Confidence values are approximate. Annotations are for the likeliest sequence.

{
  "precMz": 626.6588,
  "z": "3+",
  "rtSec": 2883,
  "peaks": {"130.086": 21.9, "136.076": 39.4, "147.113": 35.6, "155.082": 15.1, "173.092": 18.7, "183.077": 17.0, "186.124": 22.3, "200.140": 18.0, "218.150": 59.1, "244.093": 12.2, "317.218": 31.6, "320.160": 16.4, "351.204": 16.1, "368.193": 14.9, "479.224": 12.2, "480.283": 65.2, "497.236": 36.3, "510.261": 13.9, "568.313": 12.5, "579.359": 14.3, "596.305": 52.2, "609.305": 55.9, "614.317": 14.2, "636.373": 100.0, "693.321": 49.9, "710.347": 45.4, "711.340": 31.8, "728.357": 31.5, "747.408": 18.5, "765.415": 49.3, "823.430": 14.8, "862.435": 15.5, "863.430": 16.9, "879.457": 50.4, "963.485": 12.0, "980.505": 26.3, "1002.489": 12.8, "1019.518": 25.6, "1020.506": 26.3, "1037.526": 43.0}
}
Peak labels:
y1+ +K	147.113
y2+ +A	218.150
y3+ +V	317.218
y4+ +Y	480.283
y6+ +GV	636.373
y7+ +E	765.415
y8+ +N	879.457
y9+ +T	980.505
y10+ +G	1037.526
b6+	614.317
b7+ +N	728.357
y1-NH3+	130.086
y2-H2O+	200.140
y7-H2O+	747.408
y8-NH3+	862.435
y9-NH3+	963.485
y10-H2O+	1019.518
y10-NH3+	1020.506
y10-H2O++	510.261
b2-H2O+	183.077
b4-H2O+	368.193
b5-H2O+	497.236
b6-H2O+	596.305
b7-H2O+	710.347
b8-H2O+	823.430
a2+	173.092
int(GK)	186.124
int(NE)	244.093
int(GVY)	320.160
immonium Y	136.076
Shortlist:
1) EAGKEVNLGTNEGVYVAK (99%)
PTMs: none | Formula: C81H132N22O29 | Monoisotopic mass: 1876.9531 Da | Cleavages seen: 11 of 17 | Species: Segatella baroniae | Observed mass: 1876.955 Da | Order taken from the database: E1-V6, G13-V14

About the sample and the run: Taxon: Segatella baroniae B14. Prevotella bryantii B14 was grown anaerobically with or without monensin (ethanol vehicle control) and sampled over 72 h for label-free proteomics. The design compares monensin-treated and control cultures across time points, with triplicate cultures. Experimental condition: strain: B14; material: cells; medium: M2-B. Enzyme used for proteolysis: trypsin. Fragmentation by HCD; spectra measured on Q Exactive HF.